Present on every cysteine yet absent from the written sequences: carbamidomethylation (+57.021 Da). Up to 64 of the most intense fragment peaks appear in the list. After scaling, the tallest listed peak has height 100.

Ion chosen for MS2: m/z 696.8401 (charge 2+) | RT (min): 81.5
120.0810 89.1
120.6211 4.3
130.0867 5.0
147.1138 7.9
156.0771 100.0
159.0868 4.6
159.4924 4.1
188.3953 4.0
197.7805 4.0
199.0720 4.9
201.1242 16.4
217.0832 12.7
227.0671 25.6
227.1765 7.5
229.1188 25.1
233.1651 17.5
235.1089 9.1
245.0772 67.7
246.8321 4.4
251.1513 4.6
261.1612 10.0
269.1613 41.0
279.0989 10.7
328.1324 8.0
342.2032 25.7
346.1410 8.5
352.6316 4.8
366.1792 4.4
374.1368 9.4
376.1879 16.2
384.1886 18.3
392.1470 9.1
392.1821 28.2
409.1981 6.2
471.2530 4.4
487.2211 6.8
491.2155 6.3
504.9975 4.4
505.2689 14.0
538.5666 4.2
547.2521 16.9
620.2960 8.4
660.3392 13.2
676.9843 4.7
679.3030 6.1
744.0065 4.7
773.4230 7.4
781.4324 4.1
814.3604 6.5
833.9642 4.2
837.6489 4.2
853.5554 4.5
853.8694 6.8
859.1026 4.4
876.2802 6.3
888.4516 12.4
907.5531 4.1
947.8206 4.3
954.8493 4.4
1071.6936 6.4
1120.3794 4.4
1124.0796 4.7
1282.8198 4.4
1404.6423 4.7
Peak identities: y1 at 156.0771, imm(F) at 120.0810, b2 at 245.0772, y2 at 269.1613, int LYD at 392.1821, int LDI at 342.2032, b2-H2O at 227.0671, int LD at 229.1188, y3 at 384.1886, int FL-CO at 233.1651, y4 at 547.2521, int LD-CO at 201.1242, int DFL at 376.1879, int DILY at 505.2689, y5 at 660.3392, a2 at 217.0832, y7 at 888.4516, int YD at 279.0989, int FL at 261.1612, b3-H2O at 374.1368, b3 at 392.1470, int IL at 227.1765, y6 at 773.4230, b4-H2O at 487.2211, int DFLD at 491.2155, y2-H2O at 251.1513, y3-H2O at 366.1792
Leading candidate: EDFLDILYDIH [99%]
Calculated monoisotopic mass: 1391.6609 Da; Share of listed intensity explained: 76%; Source protein: Laminin subunit alpha-2 (LAMA2, P24043); Location: 1327-1337; Observed mass: 1391.666 Da; Order taken from the database: E1-D2

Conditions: Taxonomy: Homo sapiens. Sample details: clinical group: histologically normal; time: adult; material: heart; extract: basic reversed-phase peptide fractionation; method: basic reversed-phase fractionation, LTQ Orbitrap Elite; fraction: 07. The peptide ions were fragmented by HCD.